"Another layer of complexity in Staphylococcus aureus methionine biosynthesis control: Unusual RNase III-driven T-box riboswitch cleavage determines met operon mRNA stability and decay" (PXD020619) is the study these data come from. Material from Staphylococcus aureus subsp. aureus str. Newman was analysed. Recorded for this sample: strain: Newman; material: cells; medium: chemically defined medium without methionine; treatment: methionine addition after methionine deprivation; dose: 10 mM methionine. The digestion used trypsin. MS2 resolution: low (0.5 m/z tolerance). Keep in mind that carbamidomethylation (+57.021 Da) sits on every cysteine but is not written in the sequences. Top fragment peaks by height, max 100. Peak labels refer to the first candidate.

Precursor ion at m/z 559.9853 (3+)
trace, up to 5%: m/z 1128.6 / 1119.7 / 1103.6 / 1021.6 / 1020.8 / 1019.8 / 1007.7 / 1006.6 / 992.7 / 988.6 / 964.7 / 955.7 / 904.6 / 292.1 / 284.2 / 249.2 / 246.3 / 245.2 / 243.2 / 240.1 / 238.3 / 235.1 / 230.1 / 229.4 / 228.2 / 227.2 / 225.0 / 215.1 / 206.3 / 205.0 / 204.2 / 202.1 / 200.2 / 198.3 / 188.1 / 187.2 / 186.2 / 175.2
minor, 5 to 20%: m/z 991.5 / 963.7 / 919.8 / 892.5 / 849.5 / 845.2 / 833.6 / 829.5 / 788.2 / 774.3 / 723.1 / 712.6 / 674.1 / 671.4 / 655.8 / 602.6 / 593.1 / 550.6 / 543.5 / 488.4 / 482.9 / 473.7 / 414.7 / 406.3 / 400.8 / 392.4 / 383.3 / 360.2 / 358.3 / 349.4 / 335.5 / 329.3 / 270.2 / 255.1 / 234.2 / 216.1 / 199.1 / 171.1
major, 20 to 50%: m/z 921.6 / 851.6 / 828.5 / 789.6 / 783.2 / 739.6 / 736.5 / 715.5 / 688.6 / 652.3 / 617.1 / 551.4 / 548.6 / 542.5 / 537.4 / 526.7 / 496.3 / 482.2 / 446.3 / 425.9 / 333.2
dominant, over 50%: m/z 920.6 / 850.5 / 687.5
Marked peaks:
216.1  y2-H2O
234.2  y2
329.3  b3
333.2  y3
358.3  b6²⁺
414.7  b7²⁺
425.9  y7²⁺
446.3  y4
482.2  y8²⁺
496.3  b8²⁺
551.4  b9-H2O²⁺
617.1  b10²⁺
687.5  y6
688.6  y6 iso1
715.5  b6
723.1  b12²⁺
739.6  y12²⁺
783.2  y13²⁺
828.5  b7
829.5  b7 iso1
850.5  y7
851.6  y7 iso1
963.7  y8
964.7  y8 iso1
991.5  b8
992.7  b8 iso1
Plausible peptides: {"LSKEEQLYQLIVSK": "very strong"}
Modified residues: none; Formula: C76H128N18O24; Precursor mass error: -0.5 ppm; Matched intensity: 46%; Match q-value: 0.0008; Species: Staphylococcus aureus; Neutral mass: 1676.934 Da; Order not fixed by the main ion series: E4-Q6, Q9-L10, S13-K14